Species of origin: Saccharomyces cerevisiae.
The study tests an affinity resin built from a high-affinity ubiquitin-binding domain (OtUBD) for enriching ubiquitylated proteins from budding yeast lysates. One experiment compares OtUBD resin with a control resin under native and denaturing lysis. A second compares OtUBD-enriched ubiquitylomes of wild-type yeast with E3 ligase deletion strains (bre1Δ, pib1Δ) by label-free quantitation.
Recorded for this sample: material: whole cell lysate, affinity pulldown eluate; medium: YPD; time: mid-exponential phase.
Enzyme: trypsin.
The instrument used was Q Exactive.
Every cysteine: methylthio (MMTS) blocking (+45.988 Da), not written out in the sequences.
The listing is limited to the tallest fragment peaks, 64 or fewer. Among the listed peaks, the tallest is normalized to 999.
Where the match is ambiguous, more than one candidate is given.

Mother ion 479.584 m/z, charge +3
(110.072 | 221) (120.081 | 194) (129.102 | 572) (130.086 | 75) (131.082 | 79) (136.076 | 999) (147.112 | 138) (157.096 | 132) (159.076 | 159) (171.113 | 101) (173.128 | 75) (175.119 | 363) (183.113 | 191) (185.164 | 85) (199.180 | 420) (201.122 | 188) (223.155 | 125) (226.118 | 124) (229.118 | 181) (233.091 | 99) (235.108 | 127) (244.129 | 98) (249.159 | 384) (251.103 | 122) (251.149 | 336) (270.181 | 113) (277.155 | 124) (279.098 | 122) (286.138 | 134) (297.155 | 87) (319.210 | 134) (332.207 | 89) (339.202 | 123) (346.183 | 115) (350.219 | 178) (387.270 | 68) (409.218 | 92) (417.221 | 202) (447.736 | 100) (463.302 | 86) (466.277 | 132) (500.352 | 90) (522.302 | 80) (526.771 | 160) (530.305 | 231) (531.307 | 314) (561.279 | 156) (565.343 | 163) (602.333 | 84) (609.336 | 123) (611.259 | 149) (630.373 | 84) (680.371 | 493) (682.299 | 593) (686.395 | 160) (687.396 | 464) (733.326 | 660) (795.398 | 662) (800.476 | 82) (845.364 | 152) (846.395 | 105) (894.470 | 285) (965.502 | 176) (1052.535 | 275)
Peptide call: LDGVSAVDDVYKR [near certain, 99%]
Elemental formula: C62H101N17O22
Monoisotopic mass: 1435.7307 Da
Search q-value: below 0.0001
Protein's organism: Saccharomyces cerevisiae
Residues whose order the peaks leave open: L1-D2, Y11-K12
Ions assigned:
(110.072 | 221)(n/a) (120.081 | 194)(n/a) (129.102 | 572)(n/a) (130.086 | 75)(n/a) (131.082 | 79)(n/a) (136.076 | 999)(imm. Y) (147.112 | 138)(n/a) (157.096 | 132)(n/a) (159.076 | 159)(n/a) (171.113 | 101)(n/a) (173.128 | 75)(n/a) (175.119 | 363)(y1) (183.113 | 191)(n/a) (185.164 | 85)(n/a) (199.180 | 420)(n/a) (201.122 | 188)(a2) (223.155 | 125)(n/a) (226.118 | 124)(internal-GVS-H2O) (229.118 | 181)(b2) (233.091 | 99)(n/a) (235.108 | 127)(n/a) (244.129 | 98)(internal-GVS) (249.159 | 384)(n/a) (251.103 | 122)(n/a) (251.149 | 336)(n/a) (270.181 | 113)(n/a) (277.155 | 124)(n/a) (279.098 | 122)(n/a) (286.138 | 134)(b3) (297.155 | 87)(n/a) (319.210 | 134)(n/a) (332.207 | 89)(n/a) (339.202 | 123)(n/a) (346.183 | 115)(n/a) (350.219 | 178)(n/a) (387.270 | 68)(n/a) (409.218 | 92)(n/a) (417.221 | 202)(n/a) (447.736 | 100)(y7(2+)) (463.302 | 86)(n/a) (466.277 | 132)(y3) (500.352 | 90)(n/a) (522.302 | 80)(n/a) (526.771 | 160)(y9(2+)) (530.305 | 231)(n/a) (531.307 | 314)(n/a) (561.279 | 156)(n/a) (565.343 | 163)(y4) (602.333 | 84)(n/a) (609.336 | 123)(n/a) (611.259 | 149)(n/a) (630.373 | 84)(n/a) (680.371 | 493)(y5) (682.299 | 593)(n/a) (686.395 | 160)(n/a) (687.396 | 464)(n/a) (733.326 | 660)(n/a) (795.398 | 662)(y6) (800.476 | 82)(n/a) (845.364 | 152)(n/a) (846.395 | 105)(n/a) (894.470 | 285)(y7) (965.502 | 176)(y8) (1052.535 | 275)(y9)